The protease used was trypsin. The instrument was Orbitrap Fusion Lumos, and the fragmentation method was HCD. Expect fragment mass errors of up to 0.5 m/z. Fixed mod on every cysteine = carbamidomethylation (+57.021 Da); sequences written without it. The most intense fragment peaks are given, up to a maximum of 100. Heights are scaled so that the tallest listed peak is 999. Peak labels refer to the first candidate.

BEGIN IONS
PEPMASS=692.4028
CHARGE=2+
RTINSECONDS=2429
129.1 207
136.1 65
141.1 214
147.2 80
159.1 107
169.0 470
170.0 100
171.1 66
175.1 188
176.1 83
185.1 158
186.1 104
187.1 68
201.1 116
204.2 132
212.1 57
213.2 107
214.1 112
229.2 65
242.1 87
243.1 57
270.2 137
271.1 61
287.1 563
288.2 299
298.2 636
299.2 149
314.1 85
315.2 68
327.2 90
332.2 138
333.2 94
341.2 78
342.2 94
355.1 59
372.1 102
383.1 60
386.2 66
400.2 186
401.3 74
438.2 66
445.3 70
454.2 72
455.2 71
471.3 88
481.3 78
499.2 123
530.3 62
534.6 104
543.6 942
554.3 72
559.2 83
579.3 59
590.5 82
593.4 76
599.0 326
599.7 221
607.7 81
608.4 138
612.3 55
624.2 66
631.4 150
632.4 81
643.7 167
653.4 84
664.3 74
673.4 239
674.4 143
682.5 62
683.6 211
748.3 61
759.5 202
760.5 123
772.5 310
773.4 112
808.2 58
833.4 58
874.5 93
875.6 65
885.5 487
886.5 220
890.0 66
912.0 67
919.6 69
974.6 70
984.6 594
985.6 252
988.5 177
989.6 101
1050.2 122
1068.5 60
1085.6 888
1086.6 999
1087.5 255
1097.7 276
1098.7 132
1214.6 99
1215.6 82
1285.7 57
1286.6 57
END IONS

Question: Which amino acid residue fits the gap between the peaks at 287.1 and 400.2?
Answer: The gap equals 113.1 and corresponds to leucine or isoleucine (L/I), which has a residue mass of 113.1.

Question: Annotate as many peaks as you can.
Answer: y1 = 147.2, y2 = 204.2, y3 = 332.2, y4 = 445.3, y5 = 559.2, y6 = 673.4, y7 = 772.5, y8 = 885.5, y9 = 984.6, y10 = 1097.7, b2 = 159.1, b3 = 287.1, b4 = 400.2, b5 = 499.2, b6 = 612.3, y1-H2O = 129.1, y3-H2O = 314.1, b2-H2O = 141.1, b3-NH3 = 270.2, b4-NH3 = 383.1, b5-H2O = 481.3, a4 = 372.1, a5 = 471.3, precursor-H2O 2+ = 683.6, y7 isotope = 773.4, y8 isotope = 886.5, y9 isotope = 985.6, y10 isotope = 1098.7

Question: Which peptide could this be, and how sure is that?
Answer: TGQIVLVNNIQGK, secure

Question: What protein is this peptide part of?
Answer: Dehydrogenase/reductase SDR family member 7C (DHRS7C, A6NNS2), residues 171 to 183.

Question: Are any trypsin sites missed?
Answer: No missed cleavages.

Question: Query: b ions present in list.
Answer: b2, b3, b4, b5 and b6.